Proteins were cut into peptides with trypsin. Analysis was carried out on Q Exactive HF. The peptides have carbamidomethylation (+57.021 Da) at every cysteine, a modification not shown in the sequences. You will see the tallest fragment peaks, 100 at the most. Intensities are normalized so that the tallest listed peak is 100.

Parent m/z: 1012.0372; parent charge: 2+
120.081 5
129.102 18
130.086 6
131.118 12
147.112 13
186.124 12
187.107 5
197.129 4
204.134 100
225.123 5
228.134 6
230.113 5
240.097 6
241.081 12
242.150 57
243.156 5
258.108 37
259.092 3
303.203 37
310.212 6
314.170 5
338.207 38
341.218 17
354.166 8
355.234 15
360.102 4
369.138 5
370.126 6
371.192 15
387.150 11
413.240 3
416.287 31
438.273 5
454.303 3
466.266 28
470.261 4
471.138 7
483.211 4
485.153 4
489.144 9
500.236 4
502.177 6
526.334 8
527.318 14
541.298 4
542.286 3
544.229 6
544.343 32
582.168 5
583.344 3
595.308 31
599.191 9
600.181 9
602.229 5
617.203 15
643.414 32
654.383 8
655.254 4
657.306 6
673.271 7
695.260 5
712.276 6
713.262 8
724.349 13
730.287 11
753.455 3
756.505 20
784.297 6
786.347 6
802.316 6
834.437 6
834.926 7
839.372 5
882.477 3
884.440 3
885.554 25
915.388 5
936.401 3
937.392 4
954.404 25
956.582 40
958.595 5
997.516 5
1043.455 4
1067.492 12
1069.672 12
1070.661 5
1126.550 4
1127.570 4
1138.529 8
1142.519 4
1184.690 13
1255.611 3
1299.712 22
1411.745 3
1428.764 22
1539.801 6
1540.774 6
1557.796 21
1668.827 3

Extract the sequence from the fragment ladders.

Taking the precursor at m/z 1012.0372 with its charge of 2+, we get a neutral mass of 2022.060 Da.

The y series goes from the C-terminus, and its starting value is water plus a proton (19.018):
y1 147.112: +128.094 = K
y2 204.134: +57.022 = G
y3 303.203: +99.069 = V
y4 416.287: +113.084 = L/I
y5 544.343: +128.056 = Q
y6 643.414: +99.071 = V
y7 756.505: +113.091 = L/I
y9 956.582: +200.077 = possibly A + E
y10 1069.672: +113.090 = L/I
y11 1184.690: +115.018 = D
y12 1299.712: +115.022 = D
y13 1428.764: +129.052 = E
y14 1557.796: +129.032 = E
Gap from the last y ion to MH+: 465.27 = an open gap

The b ions, taken from the N-terminus, build up from a proton (1.007):
b? 225.123: +224.116 = an open gap
b? 338.207: +113.084 = L/I
b? 466.266: +128.059 = Q
b? 595.308: +129.042 = E
b? 724.349: +129.041 = E
b? 839.372: +115.023 = D
b? 954.404: +115.032 = D
b? 1067.492: +113.088 = L/I
b? 1138.529: +71.037 = A

From b 1138.529, y 756.505 and the neutral mass: 129.04 = E

Reading, N- to C-terminus: {224.116}LQEEDDLAELVQLVGK (unresolved stretches are given as masses). Any L could be I.

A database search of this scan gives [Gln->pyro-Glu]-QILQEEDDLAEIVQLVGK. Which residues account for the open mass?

Gap 224.116 -> [Gln->pyro-Glu]-QI (224.116)
Calculated mass 2022.052 Da; observed 2022.060 Da.

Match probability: 0.99
Fragment annotation: y1-H2O = 129.102, y1-NH3 = 130.086, y1 = 147.112, y2-H2O = 186.124, y2-NH3 = 187.107, a2 = 197.129, y2 = 204.134, b2 = 225.123, int. VQ = 228.134, int. QE-CO = 230.113, int. QE-H2O = 240.097, int. EE-H2O = 241.081, int. LQ = 242.150, int. QE = 258.108, int. EE = 259.092, y3 = 303.203, a3 = 310.212, int. LAE = 314.170, b3 = 338.207, int. IVQ = 341.218, int. ILQ = 355.234, int. EDD = 360.102, int. QEE-H2O = 369.138, int. LQE = 371.192, int. QEE = 387.150, int. AEIV = 413.240, y4 = 416.287, a4 = 438.273, int. IVQL = 454.303, b4 = 466.266, int. EIVQ = 470.261, int. EEDD = 489.144, int. LQEE = 500.236, int. QEED = 502.177, y10-H2O^2 = 526.334, y5-NH3 = 527.318, y5 = 544.343, b5 = 595.308, y6 = 643.414, b6 = 724.349, y7 = 756.505, y15-H2O^2 = 834.437, y15-NH3^2 = 834.926, b7 = 839.372, b8-H2O = 936.401, b8 = 954.404, y9 = 956.582, b9 = 1067.492, y10 = 1069.672, b10 = 1138.529, y11 = 1184.690, y12 = 1299.712, y13-NH3 = 1411.745, y13 = 1428.764, y14-H2O = 1539.801, y14-NH3 = 1540.774, y14 = 1557.796, y15-NH3 = 1668.827